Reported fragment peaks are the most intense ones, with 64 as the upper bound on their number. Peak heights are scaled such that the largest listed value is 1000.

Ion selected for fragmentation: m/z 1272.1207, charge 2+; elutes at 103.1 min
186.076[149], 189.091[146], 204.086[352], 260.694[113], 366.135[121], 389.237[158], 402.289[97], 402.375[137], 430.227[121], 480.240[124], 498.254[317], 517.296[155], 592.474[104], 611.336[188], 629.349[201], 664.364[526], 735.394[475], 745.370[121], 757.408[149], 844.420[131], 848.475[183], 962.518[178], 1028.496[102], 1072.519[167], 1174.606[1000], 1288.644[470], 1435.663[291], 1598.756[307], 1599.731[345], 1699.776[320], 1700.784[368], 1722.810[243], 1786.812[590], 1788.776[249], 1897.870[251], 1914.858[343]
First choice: LDVSTLQSTYM[+15.9949]NPDNLAFQEIK
Certainty: high
Modifications: oxidation on M11 | Calculated mass: 2542.2261 Da | Error: +0.3 ppm | Share of listed intensity explained: 75% | Backbone bonds with an ion: 13 of 21 | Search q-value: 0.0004 | Protein match: Sucrase-isomaltase, intestinal (Mgam, A0A571BF69) | Location: 2645-2666 | Neutral mass: 2542.227 Da
Fragment annotation: 1174.606 = y10, 1786.812 = y15, 664.364 = y5, 735.394 = y6, 1288.644 = y11, 1700.784 = y14 M+1, 1914.858 = y16, 1699.776 = y14, 498.254 = b5-H2O, 1598.756 = y13, 1435.663 = y12, 1897.870 = y16-NH3, 1722.810 = y15-CH4SO, 629.349 = b6, 611.336 = b6-H2O, 848.475 = y7, 962.518 = y8, 389.237 = y3, 517.296 = y4, 757.408 = b7, 844.420 = b8, 430.227 = internal STLQ

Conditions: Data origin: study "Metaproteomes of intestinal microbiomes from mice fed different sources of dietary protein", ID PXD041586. Experimental condition: strain: C57BL/6J; material: feces; treatment: 20% casein protein diet. Proteins were digested with trypsin. The spectra come from Q Exactive HF, and fragmentation was by HCD.